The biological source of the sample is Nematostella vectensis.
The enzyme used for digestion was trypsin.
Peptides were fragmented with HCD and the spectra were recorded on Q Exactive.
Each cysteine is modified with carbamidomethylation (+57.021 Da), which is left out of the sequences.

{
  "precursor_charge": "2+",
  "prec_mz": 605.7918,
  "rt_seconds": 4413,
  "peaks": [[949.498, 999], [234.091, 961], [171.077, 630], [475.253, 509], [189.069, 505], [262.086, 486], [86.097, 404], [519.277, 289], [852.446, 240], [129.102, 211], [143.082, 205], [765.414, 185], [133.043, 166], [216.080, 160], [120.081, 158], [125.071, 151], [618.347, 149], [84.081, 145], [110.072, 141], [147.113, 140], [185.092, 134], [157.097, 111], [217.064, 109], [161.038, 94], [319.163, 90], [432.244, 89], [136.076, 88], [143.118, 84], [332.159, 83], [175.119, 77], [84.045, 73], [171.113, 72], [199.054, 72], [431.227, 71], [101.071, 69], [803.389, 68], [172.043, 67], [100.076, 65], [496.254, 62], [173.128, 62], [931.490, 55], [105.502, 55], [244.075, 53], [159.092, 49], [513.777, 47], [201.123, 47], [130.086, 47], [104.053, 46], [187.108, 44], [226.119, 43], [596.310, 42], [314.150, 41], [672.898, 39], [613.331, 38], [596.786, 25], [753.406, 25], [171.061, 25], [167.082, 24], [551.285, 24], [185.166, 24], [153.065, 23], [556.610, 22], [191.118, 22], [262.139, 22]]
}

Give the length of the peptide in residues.
Residue count: 11.

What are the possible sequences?
- CTPSFVSLGDK [very strong]

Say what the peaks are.
y1 147.113, y2 262.139, y3 319.163, y4 432.244, y5 519.277, y6 618.347, y7 765.414, y8 852.446, y9 949.498, y9 2+ 475.253, b2 262.086, y1-H2O 129.102, y1-NH3 130.086, y9-H2O 931.490, b2-H2O 244.075, a1 133.043, a2 234.091, prec-H2O 2+ 596.786, internal LG-CO 143.118, internal PS-CO 157.097, internal PS-H2O 167.082, internal LG 171.113, internal SL-CO 173.128, internal PS 185.092, internal VS 187.108, internal SL 201.123, internal PSF-H2O 314.150, internal PSF 332.159, internal PSFV 431.227, immonium K-NH3 84.081, immonium L/I 86.097, immonium F 120.081

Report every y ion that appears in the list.
y1, y2, y3, y4, y5, y6, y7, y8 and y9.

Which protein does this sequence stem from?
Uncharacterized protein (NEMVEDRAFT_v1g233881, A7RFJ9), residues 34 to 44.

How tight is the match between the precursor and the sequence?
We calculate m/z 605.7923, so the error is -0.8 ppm.

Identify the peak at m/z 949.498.
That's y9 at m/z 949.498, in other words the last 9 residues (PSFVSLGDK), charge 1+.